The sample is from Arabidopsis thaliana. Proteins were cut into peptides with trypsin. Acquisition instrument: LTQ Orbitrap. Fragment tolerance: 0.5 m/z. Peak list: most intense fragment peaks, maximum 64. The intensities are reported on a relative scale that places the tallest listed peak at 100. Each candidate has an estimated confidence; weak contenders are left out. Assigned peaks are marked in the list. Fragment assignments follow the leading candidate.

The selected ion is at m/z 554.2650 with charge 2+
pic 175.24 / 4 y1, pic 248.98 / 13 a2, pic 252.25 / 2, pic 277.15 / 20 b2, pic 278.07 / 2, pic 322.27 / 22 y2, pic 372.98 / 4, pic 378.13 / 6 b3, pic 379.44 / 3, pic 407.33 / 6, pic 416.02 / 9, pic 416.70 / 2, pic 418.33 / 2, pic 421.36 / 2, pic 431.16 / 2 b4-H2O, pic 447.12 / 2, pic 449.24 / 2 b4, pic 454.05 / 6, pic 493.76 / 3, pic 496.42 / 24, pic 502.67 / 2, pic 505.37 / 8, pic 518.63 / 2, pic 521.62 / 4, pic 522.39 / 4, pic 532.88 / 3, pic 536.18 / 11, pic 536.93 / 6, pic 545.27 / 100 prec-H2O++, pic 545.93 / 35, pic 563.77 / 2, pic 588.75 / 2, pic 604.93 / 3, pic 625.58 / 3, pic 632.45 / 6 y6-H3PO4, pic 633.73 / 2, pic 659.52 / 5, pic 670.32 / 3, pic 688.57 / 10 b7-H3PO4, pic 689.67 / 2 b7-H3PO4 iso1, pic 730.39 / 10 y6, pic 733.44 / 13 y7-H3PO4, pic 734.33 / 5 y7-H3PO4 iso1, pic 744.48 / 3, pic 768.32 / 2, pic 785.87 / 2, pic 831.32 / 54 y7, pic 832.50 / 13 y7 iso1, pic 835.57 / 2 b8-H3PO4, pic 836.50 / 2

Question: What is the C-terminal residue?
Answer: It is arginine (R).

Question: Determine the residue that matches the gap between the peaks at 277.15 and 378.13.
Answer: The gap amounts to 100.98; the matching residue is threonine (T) at residue mass 101.05.

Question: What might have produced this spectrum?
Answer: YLTAS[Phospho]AVFR
P(correct): 99%

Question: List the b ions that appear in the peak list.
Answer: b2, b3 and b4.

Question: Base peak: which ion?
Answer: m/z 545.27 represents prec-H2O++, namely the whole peptide after loss of water.

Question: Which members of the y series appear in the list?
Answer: y1, y2, y6 and y7.

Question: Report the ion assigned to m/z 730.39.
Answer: For m/z 730.39, the assignment is y6: the last 6 residues (ASAVFR), charge 1+.